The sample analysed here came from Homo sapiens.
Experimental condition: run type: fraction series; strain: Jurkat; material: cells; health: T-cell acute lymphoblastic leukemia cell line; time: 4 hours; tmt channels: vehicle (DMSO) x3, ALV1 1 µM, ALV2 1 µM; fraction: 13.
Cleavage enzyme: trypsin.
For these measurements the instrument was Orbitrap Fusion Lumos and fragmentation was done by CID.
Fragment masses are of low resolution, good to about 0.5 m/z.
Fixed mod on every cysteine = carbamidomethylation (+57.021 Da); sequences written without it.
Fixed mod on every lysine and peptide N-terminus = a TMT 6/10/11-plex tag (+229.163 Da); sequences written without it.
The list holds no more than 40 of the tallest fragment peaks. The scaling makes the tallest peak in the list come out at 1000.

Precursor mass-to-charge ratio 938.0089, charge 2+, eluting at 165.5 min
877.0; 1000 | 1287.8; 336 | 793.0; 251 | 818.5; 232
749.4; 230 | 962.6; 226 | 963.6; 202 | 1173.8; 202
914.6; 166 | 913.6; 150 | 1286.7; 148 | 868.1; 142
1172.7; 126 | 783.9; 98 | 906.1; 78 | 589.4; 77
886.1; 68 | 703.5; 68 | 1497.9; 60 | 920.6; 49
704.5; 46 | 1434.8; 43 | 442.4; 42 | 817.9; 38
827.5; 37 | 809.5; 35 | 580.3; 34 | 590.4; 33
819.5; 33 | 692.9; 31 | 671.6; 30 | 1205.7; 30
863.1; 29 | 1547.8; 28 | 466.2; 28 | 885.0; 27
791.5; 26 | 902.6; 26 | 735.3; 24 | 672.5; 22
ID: VLTQM[Oxidation]GSPLNPISSVS
Match probability: 90%
Molecular formula: C78[13C]4H140N19[15N]O27S | Calculated monoisotopic mass: 1874.0022 Da | Matched intensity: 26% | Species: Homo sapiens | Residues the ladder does not order: V1-L2, T3-Q4, G6-S7, P8-L9, P11-S16
Assigned peaks:
b2: 442.4
y6: 589.4
y6 iso1: 590.4
b4: 671.6
y7: 703.5
b5: 818.5
b5 iso1: 819.5
y9: 913.6
b7: 962.6
b9: 1172.7
b10: 1286.7